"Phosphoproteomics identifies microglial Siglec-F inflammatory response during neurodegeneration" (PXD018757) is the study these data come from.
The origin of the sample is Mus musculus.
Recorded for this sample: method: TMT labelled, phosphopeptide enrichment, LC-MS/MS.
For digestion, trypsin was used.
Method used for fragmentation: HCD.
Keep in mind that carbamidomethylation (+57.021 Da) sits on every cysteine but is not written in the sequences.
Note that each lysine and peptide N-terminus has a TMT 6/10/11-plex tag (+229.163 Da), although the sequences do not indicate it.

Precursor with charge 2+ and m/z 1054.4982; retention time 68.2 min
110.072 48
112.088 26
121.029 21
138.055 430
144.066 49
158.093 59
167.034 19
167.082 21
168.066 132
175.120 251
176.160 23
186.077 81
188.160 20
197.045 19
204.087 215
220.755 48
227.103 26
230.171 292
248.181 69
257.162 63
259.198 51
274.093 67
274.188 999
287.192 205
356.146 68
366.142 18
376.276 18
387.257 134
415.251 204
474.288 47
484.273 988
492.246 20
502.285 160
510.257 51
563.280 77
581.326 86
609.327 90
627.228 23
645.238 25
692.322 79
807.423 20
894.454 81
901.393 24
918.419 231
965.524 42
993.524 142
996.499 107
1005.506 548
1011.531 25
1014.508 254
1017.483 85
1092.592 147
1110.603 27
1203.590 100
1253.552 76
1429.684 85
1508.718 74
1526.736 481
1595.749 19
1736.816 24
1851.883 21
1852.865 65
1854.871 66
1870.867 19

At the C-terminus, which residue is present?
Arginine, i.e. R.

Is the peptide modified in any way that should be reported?
Yes, this peptide carries phosphorylation on S3.

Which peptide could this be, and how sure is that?
GQS(+79.97)PPESVVPEESSDVR
Confidence: 99%

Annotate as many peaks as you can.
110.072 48 ?
112.088 26 R-NH3 immonium
121.029 21 ?
138.055 430 ?
144.066 49 ?
158.093 59 y1-NH3
167.034 19 ?
167.082 21 ?
168.066 132 ?
175.120 251 y1
176.160 23 ?
186.077 81 ?
188.160 20 ?
197.045 19 ?
204.087 215 ?
220.755 48 ?
227.103 26 int PE
230.171 292 tag ion
248.181 69 ?
257.162 63 y2-NH3
259.198 51 a1
274.093 67 ?
274.188 999 y2
287.192 205 b1
356.146 68 int PEE
366.142 18 ?
376.276 18 ?
387.257 134 a2
415.251 204 b2
474.288 47 ?
484.273 988 b3-H3PO4
492.246 20 ?
502.285 160 ?
510.257 51 int PPESV
563.280 77 y5
581.326 86 b4-H3PO4
609.327 90 int PPESVV
627.228 23 ?
645.238 25 int PEESSD
692.322 79 y6
807.423 20 b6-H3PO4
894.454 81 b7-H3PO4
901.393 24 y8-NH3
918.419 231 y8
965.524 42 ?
993.524 142 b8-H3PO4
996.499 107 ?
1005.506 548 parent-H3PO4++
1011.531 25 ?
1014.508 254 ?
1017.483 85 y9
1092.592 147 b9-H3PO4
1110.603 27 ?
1203.590 100 y11
1253.552 76 ?
1429.684 85 y13
1508.718 74 y14-H2O
1526.736 481 y14
1595.749 19 y15-H3PO4
1736.816 24 b15-H3PO4
1851.883 21 ?
1852.865 65 ?
1854.871 66 ?
1870.867 19 ?

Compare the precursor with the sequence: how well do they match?
The deviation from the calculated m/z of 1054.4910 is +6.9 ppm.

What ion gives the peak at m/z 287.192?
The ion b1 gives the peak at m/z 287.192; it corresponds to the first residue (G), charge 1+.

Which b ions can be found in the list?
b1 and b2.

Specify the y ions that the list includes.
y1, y2, y5, y6, y8, y9, y11, y13 and y14.